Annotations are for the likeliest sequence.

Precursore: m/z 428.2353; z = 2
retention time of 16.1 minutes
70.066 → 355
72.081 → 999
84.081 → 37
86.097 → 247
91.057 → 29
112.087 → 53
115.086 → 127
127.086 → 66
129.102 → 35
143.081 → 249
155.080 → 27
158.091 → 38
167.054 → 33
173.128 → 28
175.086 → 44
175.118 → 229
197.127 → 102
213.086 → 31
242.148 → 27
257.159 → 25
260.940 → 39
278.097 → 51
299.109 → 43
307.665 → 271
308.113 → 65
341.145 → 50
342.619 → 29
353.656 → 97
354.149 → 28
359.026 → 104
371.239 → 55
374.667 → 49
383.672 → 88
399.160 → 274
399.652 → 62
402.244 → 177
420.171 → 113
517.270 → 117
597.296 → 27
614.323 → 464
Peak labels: 72.081 [Imm-V], 614.323 [y5], 70.066 [Imm-P], 307.665 [y5²⁺], 143.081 [b2], 175.118 [y1], 402.244 [y3], 115.086 [a2], 517.270 [y4], 197.127 [int(VP)], 112.087 [Imm-R-NH3], 341.145 [int(PDQ)], 158.091 [y1-NH3], 213.086 [int(PD)], 597.296 [y5-NH3], 242.148 [b3], 257.159 [y2-NH3]
Rank 1: AAVPDQVR (0.98)
Modifications: none; Molecular formula: C36H62N12O12; Calculated mass: 854.4610 Da; Bond coverage: 5 of 7; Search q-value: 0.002

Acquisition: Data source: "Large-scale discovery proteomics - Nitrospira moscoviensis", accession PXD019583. Organism(s): Nitrospira moscoviensis. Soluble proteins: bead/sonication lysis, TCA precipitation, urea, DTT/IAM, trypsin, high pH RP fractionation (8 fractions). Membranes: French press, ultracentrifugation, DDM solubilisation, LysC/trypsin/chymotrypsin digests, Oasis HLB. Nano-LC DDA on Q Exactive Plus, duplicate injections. Conditions of this sample: run type: fraction series; strain: M-1; genome: NZ_CP011801.1; material: cells; medium: NOB mineral salts medium with nitrite; setting: membrane bioreactor, steady state; extract: soluble protein fraction, high pH reversed-phase fractionated; fraction: high pH fraction 1. Cleaved with trypsin.